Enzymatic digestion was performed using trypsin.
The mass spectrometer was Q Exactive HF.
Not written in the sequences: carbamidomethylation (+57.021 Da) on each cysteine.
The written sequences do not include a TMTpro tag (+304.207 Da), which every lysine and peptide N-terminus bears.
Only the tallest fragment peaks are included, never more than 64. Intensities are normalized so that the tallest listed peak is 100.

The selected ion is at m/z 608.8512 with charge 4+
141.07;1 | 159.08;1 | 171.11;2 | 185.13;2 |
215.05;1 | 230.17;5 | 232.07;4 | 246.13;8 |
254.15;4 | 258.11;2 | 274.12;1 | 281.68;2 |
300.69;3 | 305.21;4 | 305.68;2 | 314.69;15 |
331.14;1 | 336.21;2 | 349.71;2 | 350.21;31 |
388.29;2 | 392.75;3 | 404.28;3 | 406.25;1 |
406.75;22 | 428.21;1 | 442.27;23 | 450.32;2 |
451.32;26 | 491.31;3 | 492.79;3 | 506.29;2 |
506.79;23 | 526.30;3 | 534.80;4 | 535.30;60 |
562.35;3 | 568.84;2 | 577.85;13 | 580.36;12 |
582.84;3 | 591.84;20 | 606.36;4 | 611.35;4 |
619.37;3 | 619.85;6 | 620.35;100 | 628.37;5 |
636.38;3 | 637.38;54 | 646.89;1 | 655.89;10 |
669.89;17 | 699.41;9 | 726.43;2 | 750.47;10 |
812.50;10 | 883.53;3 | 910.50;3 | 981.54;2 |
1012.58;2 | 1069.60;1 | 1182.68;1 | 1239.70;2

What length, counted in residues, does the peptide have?
18 residues in total.

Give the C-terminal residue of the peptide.
Residue: lysine (K).

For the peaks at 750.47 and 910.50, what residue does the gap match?
Observed difference: 160.03. Matching residue: cysteine (C) with carbamidomethylation. Residue mass: 160.03.

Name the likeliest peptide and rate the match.
VSHALAEGLGVIACIGEK
Confidence: 0.99

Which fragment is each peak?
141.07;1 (?) | 159.08;1 (?) | 171.11;2 (internal GL) | 185.13;2 (internal AL) |
215.05;1 (?) | 230.17;5 (?) | 232.07;4 (internal AC) | 246.13;8 (internal CI-CO) |
254.15;4 (?) | 258.11;2 (internal AEG) | 274.12;1 (internal CI) | 281.68;2 (y2-H2O^2+) |
300.69;3 (?) | 305.21;4 (tag ion) | 305.68;2 (b3-H2O^2+) | 314.69;15 (b3^2+) |
331.14;1 (internal CIG) | 336.21;2 (?) | 349.71;2 (?) | 350.21;31 (b4^2+) |
388.29;2 (?) | 392.75;3 (?) | 404.28;3 (b1) | 406.25;1 (?) |
406.75;22 (b5^2+) | 428.21;1 (?) | 442.27;23 (b6^2+) | 450.32;2 (?) |
451.32;26 (y1) | 491.31;3 (b2) | 492.79;3 (?) | 506.29;2 (?) |
506.79;23 (b7^2+) | 526.30;3 (b8-H2O^2+) | 534.80;4 (?) | 535.30;60 (b8^2+) |
562.35;3 (y2-H2O) | 568.84;2 (?) | 577.85;13 (?) | 580.36;12 (y2) |
582.84;3 (b9-H2O^2+) | 591.84;20 (b9^2+) | 606.36;4 (?) | 611.35;4 (b10-H2O^2+) |
619.37;3 (y3-H2O) | 619.85;6 (?) | 620.35;100 (b10^2+) | 628.37;5 (b3) |
636.38;3 (?) | 637.38;54 (y3) | 646.89;1 (?) | 655.89;10 (?) |
669.89;17 (b11^2+) | 699.41;9 (b4) | 726.43;2 (b12^2+) | 750.47;10 (y4) |
812.50;10 (b5) | 883.53;3 (b6) | 910.50;3 (y5) | 981.54;2 (y6) |
1012.58;2 (b7) | 1069.60;1 (b8) | 1182.68;1 (b9) | 1239.70;2 (b10)

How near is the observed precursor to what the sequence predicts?
That is an error of +0.1 ppm, since the calculated m/z is 608.8511.